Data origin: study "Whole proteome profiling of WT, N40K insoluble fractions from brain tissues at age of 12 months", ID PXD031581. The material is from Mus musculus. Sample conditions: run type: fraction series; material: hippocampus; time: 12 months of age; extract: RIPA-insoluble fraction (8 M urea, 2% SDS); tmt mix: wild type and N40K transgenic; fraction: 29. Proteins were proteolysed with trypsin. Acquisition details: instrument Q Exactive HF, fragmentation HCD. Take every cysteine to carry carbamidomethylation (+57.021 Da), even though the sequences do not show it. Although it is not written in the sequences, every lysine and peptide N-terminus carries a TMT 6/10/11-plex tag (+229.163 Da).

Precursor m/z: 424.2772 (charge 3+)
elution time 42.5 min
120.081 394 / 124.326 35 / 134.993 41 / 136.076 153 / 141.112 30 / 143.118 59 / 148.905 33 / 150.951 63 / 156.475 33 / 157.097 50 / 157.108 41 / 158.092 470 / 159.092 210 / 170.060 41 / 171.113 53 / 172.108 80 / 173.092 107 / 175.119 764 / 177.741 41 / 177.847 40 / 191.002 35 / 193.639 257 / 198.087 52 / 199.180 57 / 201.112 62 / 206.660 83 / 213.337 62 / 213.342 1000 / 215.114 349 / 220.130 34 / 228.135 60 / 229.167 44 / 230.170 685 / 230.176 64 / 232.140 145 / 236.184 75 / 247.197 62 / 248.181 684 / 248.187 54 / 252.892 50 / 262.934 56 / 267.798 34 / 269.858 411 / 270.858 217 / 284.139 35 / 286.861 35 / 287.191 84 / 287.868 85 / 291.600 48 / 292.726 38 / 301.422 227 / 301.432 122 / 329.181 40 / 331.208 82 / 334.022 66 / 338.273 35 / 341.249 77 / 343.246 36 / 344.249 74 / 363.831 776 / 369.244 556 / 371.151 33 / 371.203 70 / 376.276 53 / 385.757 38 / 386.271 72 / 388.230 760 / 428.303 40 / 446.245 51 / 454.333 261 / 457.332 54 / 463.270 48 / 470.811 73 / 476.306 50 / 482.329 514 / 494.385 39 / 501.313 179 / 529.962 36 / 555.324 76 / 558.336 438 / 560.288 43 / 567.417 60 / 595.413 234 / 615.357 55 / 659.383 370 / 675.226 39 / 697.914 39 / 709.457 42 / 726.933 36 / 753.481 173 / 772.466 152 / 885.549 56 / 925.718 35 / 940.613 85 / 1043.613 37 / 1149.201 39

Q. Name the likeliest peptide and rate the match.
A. RLITGLGVGR
Probability: 99%
Other contenders: nothing close

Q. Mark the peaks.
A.
- y1, 175.119
- y2, 232.140
- y3, 331.208
- y4, 388.230
- y5, 501.313
- y6, 558.336
- y7, 659.383
- y8, 772.466
- y9, 885.549
- b1, 386.271
- b1++, 193.639
- b5++, 385.757
- b7, 940.613
- b7++, 470.811
- y1-H2O, 157.108
- y1-NH3, 158.092
- y2-NH3, 215.114
- y4-NH3, 371.203
- b2-NH3, 482.329
- b3-NH3, 595.413
- b5-NH3, 753.481
- internal-GLG, 228.135
- internal-TGLG, 329.181
- cleaved tag, 230.170

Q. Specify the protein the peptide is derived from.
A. Myb-binding protein 1A (Mybbp1a, Q7TPV4), residues 74 to 83.

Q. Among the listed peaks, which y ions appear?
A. y1, y2, y3, y4, y5, y6, y7, y8 and y9.

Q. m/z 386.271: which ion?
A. m/z: 386.271 | Ion: b1 | Description: the first residue (R), charge 1+

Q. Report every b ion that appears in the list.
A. b1, b5 and b7.